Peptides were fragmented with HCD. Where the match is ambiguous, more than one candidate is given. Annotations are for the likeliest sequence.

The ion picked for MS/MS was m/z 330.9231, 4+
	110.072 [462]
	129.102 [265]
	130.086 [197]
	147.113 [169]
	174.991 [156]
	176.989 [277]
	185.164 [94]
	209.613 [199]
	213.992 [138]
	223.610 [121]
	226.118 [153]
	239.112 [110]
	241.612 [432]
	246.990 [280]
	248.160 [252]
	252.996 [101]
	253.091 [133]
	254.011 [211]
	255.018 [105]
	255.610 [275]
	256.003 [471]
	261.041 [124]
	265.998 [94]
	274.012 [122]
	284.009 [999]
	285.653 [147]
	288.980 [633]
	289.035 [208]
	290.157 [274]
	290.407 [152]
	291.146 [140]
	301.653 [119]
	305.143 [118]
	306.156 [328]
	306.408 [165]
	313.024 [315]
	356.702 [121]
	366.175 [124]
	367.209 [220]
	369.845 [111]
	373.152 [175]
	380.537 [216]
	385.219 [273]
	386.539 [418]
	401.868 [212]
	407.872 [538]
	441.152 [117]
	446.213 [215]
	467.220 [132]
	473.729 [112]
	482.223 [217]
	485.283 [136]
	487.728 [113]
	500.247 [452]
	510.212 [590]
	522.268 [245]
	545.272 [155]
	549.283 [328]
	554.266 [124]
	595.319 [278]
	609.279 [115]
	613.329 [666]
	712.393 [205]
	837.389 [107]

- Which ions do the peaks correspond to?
  613.329 = y5, 510.212 = int PQM[+15.9949]H, 407.872 = y10³⁺, 110.072 = Imm-H, 500.247 = y4, 306.156 = y10⁴⁺, 595.319 = y5-H2O, 385.219 = y3, 129.102 = y1-H2O, 248.160 = y2, 367.209 = y3-H2O, 712.393 = y6, 130.086 = y1-NH3, 373.152 = int PQM[+15.9949], 147.113 = y1, 306.408 = y10⁴⁺ iso1, 467.220 = int IDHT, 554.266 = y9-NH3²⁺, 366.175 = int IDH, 356.702 = y6²⁺, 305.143 = b5²⁺, 609.279 = b5

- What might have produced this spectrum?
  VPQM[+15.9949]HVIDHTK, high, 99%